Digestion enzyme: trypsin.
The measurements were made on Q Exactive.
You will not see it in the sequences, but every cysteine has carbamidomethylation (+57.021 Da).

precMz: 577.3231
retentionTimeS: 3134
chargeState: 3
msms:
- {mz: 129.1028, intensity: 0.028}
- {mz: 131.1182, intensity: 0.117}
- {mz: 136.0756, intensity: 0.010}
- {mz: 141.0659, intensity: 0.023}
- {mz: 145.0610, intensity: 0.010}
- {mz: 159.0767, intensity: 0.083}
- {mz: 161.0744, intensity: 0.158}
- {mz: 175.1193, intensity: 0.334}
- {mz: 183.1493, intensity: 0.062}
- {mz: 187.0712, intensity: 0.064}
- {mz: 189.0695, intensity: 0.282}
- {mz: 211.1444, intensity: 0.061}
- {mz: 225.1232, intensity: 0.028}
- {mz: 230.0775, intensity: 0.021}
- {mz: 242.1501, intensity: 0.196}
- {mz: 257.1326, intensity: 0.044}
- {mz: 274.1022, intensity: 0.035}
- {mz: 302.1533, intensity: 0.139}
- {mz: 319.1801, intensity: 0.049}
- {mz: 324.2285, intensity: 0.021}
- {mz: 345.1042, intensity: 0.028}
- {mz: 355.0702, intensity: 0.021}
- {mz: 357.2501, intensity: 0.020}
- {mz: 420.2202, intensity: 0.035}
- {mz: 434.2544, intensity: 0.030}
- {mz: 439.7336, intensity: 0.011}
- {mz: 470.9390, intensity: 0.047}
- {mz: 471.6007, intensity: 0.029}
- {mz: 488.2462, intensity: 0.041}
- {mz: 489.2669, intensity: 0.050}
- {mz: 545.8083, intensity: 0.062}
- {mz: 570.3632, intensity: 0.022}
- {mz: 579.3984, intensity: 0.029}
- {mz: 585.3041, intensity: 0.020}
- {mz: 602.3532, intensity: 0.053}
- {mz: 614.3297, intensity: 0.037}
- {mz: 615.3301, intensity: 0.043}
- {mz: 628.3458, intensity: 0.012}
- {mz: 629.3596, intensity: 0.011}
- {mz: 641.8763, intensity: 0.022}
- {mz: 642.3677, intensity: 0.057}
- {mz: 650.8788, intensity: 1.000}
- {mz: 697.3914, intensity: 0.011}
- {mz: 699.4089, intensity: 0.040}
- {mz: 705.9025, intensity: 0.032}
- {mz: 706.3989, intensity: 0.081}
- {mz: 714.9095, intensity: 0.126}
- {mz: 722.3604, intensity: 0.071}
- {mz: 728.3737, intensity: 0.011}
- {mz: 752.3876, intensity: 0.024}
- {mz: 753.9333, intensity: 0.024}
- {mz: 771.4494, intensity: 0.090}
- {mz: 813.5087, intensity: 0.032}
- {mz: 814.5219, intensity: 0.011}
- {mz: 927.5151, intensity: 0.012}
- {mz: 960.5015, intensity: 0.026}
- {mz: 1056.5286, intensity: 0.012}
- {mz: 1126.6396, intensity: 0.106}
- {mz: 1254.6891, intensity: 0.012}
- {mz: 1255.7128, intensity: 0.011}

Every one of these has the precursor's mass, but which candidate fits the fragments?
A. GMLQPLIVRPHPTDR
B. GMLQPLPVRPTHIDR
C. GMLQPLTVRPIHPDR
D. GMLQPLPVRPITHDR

A, which is GMLQPLIVRPHPTDR. b and y ions that find a matching peak: 12 for A, 8 for B, 9 for C and 8 for D.

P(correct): 99%
Peak labels: y1 175.1193, y4 488.2462, y6 722.3604, y7++ 439.7336, y8++ 489.2669, y9++ 545.8083, y10++ 602.3532, y11++ 650.8788, y12++ 714.9095, y13++ 771.4494, b2 189.0695, b3 302.1533, y8-NH3 960.5015, y11-H2O++ 641.8763, y11-NH3++ 642.3677, y12-H2O++ 705.9025, y12-NH3++ 706.3989, a2 161.0744, internal PL-CO 183.1493, internal PL 211.1444, internal LQ 242.1501, internal PLI 324.2285, internal PLIVR 579.3984